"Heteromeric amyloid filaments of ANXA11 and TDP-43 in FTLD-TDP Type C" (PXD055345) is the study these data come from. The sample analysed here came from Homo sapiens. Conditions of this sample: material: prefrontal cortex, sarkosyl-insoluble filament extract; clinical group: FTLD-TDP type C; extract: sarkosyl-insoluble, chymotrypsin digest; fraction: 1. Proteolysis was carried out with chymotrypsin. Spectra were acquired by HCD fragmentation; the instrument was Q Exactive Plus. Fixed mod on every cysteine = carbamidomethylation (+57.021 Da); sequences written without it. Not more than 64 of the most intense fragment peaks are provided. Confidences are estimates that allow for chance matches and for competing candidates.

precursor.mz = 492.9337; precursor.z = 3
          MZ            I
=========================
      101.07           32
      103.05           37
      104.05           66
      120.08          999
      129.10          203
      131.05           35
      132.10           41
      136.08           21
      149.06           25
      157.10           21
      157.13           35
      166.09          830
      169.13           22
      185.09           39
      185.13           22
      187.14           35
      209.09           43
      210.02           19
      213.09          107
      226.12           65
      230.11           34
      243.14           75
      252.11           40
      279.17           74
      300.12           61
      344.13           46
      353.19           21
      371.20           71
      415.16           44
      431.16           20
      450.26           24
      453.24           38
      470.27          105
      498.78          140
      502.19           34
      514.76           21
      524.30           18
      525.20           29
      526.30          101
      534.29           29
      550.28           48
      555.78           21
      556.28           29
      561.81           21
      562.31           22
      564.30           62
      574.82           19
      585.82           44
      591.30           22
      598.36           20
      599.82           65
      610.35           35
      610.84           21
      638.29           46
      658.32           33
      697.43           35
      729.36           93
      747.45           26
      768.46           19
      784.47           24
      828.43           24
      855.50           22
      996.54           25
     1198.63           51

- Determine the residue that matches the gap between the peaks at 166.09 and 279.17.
  Taking the difference yields 113.08, in agreement with leucine or isoleucine (L/I), residue mass 113.08.

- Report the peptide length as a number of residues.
  13 residues.

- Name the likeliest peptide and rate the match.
  NKQVKVSPDMAIF 99%

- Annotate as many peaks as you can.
  120.08 = immonium F, 166.09 = y1, 498.78 = b9^2+, 213.09 = PD internal, 470.27 = b4, 243.14 = b2, 279.17 = y2, 371.20 = b3, 104.05 = immonium M, 226.12 = b2-NH3, 599.82 = b11^2+, 564.30 = b10^2+, 300.12 = SPD internal, 1198.63 = b11, 344.13 = PDM internal, 415.16 = PDMA internal, 185.09 = SP internal, 453.24 = b4-NH3, 157.13 = AI-CO internal, 697.43 = b6, 101.07 = immonium Q, 996.54 = b9, 784.47 = b7, 591.30 = b11-NH3^2+, 185.13 = AI internal, 353.19 = b3-H2O, 157.10 = SP-CO internal, 555.78 = b10-NH3^2+, 598.36 = b5, 431.16 = SPDM internal

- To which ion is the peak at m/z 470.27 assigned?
  The signal at m/z 470.27 corresponds to b4, namely the first 4 residues (NKQV), charge 1+.

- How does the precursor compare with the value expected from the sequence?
  Error in ppm: -0.9 (calculated m/z 492.9342).

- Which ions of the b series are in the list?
  b2, b3, b4, b5, b6, b7, b9, b10 and b11.

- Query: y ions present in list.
  y1 and y2.